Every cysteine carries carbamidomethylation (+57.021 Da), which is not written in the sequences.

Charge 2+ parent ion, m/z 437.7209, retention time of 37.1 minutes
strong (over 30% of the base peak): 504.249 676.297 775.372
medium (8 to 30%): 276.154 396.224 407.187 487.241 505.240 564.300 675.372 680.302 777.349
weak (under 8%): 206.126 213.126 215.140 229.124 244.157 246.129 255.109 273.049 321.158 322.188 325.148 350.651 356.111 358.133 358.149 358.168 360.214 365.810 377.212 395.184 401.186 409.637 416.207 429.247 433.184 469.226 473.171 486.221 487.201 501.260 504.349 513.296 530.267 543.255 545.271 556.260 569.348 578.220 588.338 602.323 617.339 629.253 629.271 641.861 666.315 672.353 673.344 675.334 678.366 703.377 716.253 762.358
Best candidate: VVGDPMEK
Probability correct: 0.90
Not ruled out: nothing close
Modifications: none
Molecular formula: C37H63N9O13S
Monoisotopic mass: 873.4266 Da
Precursor mass error: +0.7 ppm
Explained intensity: 38%
Bonds covered: 4 of 7
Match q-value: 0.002
Source protein: Endoplasmic reticulum transmembrane helix translocase (cta4, O14072)
Residues: 543-550
Residues the ladder does not order: G3-D4, P5-M6, E7-K8
Peak labels:
  504.249 y4
  676.297 y6
  775.372 y7
  276.154 y2
  473.171 internal DPME

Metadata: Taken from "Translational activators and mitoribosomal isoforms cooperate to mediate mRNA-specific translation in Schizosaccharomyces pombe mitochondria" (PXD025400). Organism(s): Schizosaccharomyces pombe 927. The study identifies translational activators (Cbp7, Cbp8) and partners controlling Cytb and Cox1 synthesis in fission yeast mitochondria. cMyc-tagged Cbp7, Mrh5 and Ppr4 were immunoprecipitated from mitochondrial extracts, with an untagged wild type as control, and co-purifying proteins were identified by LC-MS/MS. Recorded for this sample: material: mitochondria; extract: anti-cMyc immunoprecipitate. Cleaved with trypsin. Recorded on timsTOF Pro.